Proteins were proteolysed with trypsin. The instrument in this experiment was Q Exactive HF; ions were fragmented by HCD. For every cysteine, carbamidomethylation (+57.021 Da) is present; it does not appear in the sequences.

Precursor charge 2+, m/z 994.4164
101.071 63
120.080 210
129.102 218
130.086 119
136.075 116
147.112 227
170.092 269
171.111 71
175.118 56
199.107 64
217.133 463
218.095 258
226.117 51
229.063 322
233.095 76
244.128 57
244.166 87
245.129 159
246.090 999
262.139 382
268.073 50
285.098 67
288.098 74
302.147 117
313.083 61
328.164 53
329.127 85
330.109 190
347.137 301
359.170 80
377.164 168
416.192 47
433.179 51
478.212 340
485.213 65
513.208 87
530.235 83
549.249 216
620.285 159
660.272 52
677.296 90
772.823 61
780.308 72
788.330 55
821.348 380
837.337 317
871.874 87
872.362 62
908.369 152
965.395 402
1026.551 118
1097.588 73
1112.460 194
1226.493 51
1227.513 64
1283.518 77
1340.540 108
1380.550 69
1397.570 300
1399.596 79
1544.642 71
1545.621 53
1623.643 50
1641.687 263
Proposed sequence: NMTPFGGGNFGAGCAATDDK, probability 99%
Modified residues: only the fixed ones; Elemental formula: C82H122N24O30S2; Theoretical neutral mass: 1986.8200 Da; Precursor mass error: -0.9 ppm; Cleavages seen: 17 of 19; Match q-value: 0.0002; Observed mass: 1986.818 Da; Order not shown by the fragments: N1-M2, G8-N9
Marked peaks: b2 246.09 | internal-PF-CO 217.13 | y10 965.40 | y2 262.14 | y17^2 821.35 | y4 478.21 | b2-NH3 229.06 | y8 837.34 | b3 347.14 | y15 1397.57 | y17 1641.69 | a2 218.10 | y1 147.11 | y1-H2O 129.10 | y5 549.25 | imm(F) 120.08 | y11 1112.46 | b3-NH3 330.11 | y3 377.16 | y6 620.29 | internal-PF 245.13 | y9 908.37 | y1-NH3 130.09 | internal-PFG 302.15 | y14 1340.54 | y18^2 871.87 | b3-H2O 329.13 | internal-PFGGGN 530.24 | internal-PFGG 359.17 | y13 1283.52 | internal-MT 233.10 | y7 780.31 | internal-TP-CO 171.11 | y16 1544.64 | y15-NH3 1380.55 | internal-TP 199.11 | y16^2 772.82 | y2-H2O 244.13 | internal-PFGGG 416.19